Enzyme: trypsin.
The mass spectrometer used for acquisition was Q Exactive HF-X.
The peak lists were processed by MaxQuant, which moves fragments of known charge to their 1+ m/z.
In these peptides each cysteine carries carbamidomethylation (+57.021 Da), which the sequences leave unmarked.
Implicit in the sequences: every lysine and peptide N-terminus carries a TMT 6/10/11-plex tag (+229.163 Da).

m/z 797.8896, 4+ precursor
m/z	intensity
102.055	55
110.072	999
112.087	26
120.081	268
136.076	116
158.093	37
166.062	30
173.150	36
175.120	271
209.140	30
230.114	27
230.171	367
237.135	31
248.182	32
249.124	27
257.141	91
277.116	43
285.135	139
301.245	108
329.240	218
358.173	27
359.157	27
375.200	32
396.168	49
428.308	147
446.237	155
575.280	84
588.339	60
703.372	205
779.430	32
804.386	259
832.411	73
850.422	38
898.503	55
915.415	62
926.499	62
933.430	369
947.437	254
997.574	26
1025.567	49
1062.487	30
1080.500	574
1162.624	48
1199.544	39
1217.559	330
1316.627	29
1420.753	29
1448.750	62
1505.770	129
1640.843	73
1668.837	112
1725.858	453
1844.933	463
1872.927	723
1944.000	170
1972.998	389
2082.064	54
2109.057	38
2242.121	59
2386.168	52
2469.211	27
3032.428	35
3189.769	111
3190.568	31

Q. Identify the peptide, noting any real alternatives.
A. VVCDEN(deam)GSKGYGFVHFETQEAAER
How sure: 0.99

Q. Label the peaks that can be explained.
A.
102.055 imm. E
110.072 imm. H
112.087 imm. R-NH3
120.081 imm. F
136.076 imm. Y
158.093 y1-NH3
175.120 y1
209.140 int VH-CO
230.114 int TQ
230.171 whole tag
237.135 int VH
257.141 int HF-CO
285.135 int HF
301.245 a1
329.240 b1
358.173 y3-NH3
359.157 int ETQ
375.200 y3
428.308 b2
446.237 y4
575.280 y5
588.339 b3
703.372 b4
804.386 y7
832.411 b5
915.415 y8-H2O
933.430 y8
947.437 b6
1062.487 y9-H2O
1080.500 y9
1199.544 y10-H2O
1217.559 y10
1316.627 y11
1420.753 a9
1448.750 b9
1505.770 b10
1640.843 a11
1668.837 b11
1725.858 b12
1844.933 a13
1872.927 b13
2109.057 b15
2242.121 y18

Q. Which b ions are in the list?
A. b1, b2, b3, b4, b5, b6, b9, b10, b11, b12, b13 and b15.

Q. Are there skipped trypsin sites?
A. Uncut after K9; total 1.

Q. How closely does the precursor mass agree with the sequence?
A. Using the theoretical m/z of 797.8894, one obtains an error of +0.2 ppm.

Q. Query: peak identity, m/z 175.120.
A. m/z 175.120 corresponds to y1, i.e. the last residue (R), charge 1+.